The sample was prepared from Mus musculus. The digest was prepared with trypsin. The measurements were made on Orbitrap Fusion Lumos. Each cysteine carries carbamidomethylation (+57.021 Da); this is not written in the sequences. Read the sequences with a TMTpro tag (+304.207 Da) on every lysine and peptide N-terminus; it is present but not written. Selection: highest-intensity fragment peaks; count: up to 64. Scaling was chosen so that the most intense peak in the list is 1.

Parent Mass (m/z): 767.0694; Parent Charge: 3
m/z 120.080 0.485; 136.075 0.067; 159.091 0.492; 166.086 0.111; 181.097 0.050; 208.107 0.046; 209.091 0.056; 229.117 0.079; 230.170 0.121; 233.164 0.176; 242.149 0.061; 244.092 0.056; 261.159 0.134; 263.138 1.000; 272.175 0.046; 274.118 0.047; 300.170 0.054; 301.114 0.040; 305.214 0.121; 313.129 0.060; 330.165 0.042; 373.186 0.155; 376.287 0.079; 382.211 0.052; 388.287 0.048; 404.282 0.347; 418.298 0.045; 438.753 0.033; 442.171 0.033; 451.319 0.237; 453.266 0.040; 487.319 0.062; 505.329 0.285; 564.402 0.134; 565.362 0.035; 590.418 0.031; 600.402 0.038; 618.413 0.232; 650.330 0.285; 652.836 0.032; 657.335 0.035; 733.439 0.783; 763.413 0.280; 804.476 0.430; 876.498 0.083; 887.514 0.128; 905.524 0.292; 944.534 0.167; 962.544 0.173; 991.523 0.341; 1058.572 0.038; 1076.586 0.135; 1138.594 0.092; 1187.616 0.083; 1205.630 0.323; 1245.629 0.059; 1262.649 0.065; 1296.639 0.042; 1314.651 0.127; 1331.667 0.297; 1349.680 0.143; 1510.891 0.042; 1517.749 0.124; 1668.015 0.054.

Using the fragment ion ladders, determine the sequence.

In neutral form, the 3+ precursor at m/z 767.0694 has a mass of 2298.186 Da.

b ions read from the N-terminal end; the starting point is a proton (1.007):
b1 404.282: +403.275 = V with the terminal +304.21
b2 505.329: +101.047 = T
b3 618.413: +113.084 = L/I
b4 733.439: +115.026 = D
b5 804.476: +71.037 = A
b6 905.524: +101.048 = T
b7 962.544: +57.020 = G
b8 1076.586: +114.042 = N
b9 1205.630: +129.044 = E
b10 1262.649: +57.019 = G
b11 1349.680: +87.031 = S
MH+ - H2O - last b ion: 931.50 = a gap of unknown composition

Partial sequence: VTLDATGNEGS<931.50>. L = Leu or Ile.

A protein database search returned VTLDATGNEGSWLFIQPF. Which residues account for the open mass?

931.50 Da is WLFIQPF, whose residues add up to 931.496.
Peptide mass: 2298.186 Da (calculated).

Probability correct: 99%
Ion assignments:
120.080	Imm-F
159.091	Imm-W
166.086	y1
229.117	int. LD
233.164	int. LF-CO
242.149	int. IQ
244.092	int. NE
261.159	int. LF
263.138	y2
272.175	int. WL-CO
274.118	int. SW
300.170	int. WL
301.114	int. GNE
305.214	whole tag
330.165	int. TLD
373.186	y3-H2O
376.287	a1
404.282	b1
487.319	b2-H2O
505.329	b2
590.418	a3
600.402	b3-H2O
618.413	b3
733.439	b4
804.476	b5
887.514	b6-H2O
905.524	b6
944.534	b7-H2O
962.544	b7
1058.572	b8-H2O
1076.586	b8
1187.616	b9-H2O
1205.630	b9
1245.629	b10-NH3
1262.649	b10
1331.667	b11-H2O
1349.680	b11
1517.749	b12-H2O